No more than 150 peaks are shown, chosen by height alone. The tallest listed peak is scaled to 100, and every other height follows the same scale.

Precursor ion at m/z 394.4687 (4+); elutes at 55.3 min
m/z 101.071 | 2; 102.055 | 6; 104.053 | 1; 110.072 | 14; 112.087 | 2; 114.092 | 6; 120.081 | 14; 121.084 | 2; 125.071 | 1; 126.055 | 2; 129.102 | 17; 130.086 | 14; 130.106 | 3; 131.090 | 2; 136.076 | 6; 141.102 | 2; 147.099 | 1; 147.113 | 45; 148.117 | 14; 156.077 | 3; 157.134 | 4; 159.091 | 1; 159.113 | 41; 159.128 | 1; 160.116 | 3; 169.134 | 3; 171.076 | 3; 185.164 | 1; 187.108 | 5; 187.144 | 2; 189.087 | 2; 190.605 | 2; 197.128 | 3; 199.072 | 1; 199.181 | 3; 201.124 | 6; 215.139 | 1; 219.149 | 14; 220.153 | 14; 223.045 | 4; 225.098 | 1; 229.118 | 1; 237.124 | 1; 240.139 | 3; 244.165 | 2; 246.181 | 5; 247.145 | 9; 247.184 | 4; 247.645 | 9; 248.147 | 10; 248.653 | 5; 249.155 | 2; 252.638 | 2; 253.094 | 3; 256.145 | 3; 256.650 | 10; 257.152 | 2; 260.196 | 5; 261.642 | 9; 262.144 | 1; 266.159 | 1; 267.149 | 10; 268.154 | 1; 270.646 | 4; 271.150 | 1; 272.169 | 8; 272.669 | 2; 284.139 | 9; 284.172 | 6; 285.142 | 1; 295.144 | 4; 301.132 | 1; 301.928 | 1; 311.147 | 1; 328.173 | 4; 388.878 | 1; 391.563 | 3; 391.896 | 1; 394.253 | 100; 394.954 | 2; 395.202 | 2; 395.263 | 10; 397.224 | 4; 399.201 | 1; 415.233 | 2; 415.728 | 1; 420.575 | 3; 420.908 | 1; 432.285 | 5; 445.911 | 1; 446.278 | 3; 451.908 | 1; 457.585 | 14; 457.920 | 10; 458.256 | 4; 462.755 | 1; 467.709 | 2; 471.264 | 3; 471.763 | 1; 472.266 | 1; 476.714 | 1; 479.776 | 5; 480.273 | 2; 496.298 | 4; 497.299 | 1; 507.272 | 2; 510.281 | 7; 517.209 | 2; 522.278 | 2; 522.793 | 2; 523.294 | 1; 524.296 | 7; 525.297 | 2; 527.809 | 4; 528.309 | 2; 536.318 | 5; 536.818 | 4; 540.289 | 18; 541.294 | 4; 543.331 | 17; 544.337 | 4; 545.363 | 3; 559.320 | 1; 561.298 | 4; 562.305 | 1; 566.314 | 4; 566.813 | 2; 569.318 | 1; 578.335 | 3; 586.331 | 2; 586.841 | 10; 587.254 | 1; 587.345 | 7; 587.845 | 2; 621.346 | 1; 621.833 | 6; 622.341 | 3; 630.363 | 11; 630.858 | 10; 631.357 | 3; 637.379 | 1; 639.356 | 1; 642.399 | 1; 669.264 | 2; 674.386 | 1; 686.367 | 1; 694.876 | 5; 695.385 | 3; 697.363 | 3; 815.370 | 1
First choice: SVESTLRQLEREK [99%]
Modifications: none | Theoretical neutral mass: 1573.8424 Da | Error: +2.1 ppm | Matched intensity: 30% | Bonds covered: 8 of 12 | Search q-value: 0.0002 | Protein match: Rho-associated protein kinase 2 (Rock2, P70336) | Protein positions: 493-505 | Neutral mass: 1573.846 Da
What each peak is: 147.113 (y1); 159.113 (a2); 129.102 (y1-H2O); 148.117 (y1 iso1); 130.086 (y1-NH3); 630.363 (y10++); 586.841 (y9++); 587.345 (y9++ iso1); 102.055 (Imm-E); 536.318 (y8++); 187.108 (b2); 479.776 (y7++); 694.876 (y11++); 561.298 (y4); 527.809 (y8-NH3++); 536.818 (y8++ iso1); 420.575 (y10+++); 130.106 (y1-H2O iso1); 471.264 (y7-NH3++); 160.116 (a2 iso1); 391.563 (y9+++); 101.071 (Imm-Q); 131.090 (y1-NH3 iso1); 415.233 (y3-NH3); 587.845 (y9++ iso2); 528.309 (y8-NH3++ iso1); 112.087 (Imm-R-NH3); 480.273 (y7++ iso1); 674.386 (y5); 420.908 (y10+++ iso1); 686.367 (y11-NH3++); 472.266 (y7-NH3++ iso2); 621.346 (y10-H2O++); 391.896 (y9+++ iso1); 471.763 (y7-NH3++ iso1); 562.305 (y4 iso1)

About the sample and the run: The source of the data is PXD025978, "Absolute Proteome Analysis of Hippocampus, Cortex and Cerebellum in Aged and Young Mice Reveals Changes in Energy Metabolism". The biological source of the sample is Mus musculus. Conditions of this sample: strain: C57BL/10J; extract: SDS lysate, MED FASP LysC and trypsin digest. Cleavage enzyme: trypsin. Acquisition details: instrument Q Exactive HF, fragmentation HCD.